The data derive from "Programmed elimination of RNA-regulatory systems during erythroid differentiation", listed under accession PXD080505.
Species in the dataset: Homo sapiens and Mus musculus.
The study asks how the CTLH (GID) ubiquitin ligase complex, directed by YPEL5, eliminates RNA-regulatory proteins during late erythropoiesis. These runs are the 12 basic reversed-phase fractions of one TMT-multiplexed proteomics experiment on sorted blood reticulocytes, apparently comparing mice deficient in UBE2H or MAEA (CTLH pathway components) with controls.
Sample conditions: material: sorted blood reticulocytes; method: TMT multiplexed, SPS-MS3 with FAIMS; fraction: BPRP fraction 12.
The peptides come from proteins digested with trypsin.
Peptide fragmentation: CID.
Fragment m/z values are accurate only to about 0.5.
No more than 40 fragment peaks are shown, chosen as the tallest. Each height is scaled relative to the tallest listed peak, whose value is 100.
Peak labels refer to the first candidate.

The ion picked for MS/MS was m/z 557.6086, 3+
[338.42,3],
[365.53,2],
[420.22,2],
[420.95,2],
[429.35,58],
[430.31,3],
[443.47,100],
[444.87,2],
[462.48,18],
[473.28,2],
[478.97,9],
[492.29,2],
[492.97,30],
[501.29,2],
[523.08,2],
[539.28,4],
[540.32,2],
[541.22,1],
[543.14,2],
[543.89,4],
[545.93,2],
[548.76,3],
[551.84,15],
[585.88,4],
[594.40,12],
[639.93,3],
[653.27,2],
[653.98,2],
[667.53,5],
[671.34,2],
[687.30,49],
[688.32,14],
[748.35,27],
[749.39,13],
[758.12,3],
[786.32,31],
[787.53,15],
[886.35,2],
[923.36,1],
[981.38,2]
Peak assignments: 687.30 y5+, 786.32 y6+ +V, 462.48 y7++ +H, 539.28 y9++ +PG, 639.93 y12++ +SGG, 594.40 b4+, 748.35 b6+ +PG, 443.47 b7++ +H, 492.97 b8++ +V, 585.88 b10++ +EG, 667.53 b11++ +Y, 551.84 prec-H2O+++, 688.32 y5+ iso1, 749.39 b6+ iso1
Match: [+229.1629]-YSGGPGHVEGYYR (confidence 0.99)
Modifications: a TMT 6/10/11-plex tag on the N-terminus
Theoretical neutral mass: 1669.8052 Da
Precursor error: -0.7 ppm
Cleavages seen: 7 of 12
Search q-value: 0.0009
Residues whose order the peaks leave open: S2-G4, P5-G6, E9-G10, Y12-R13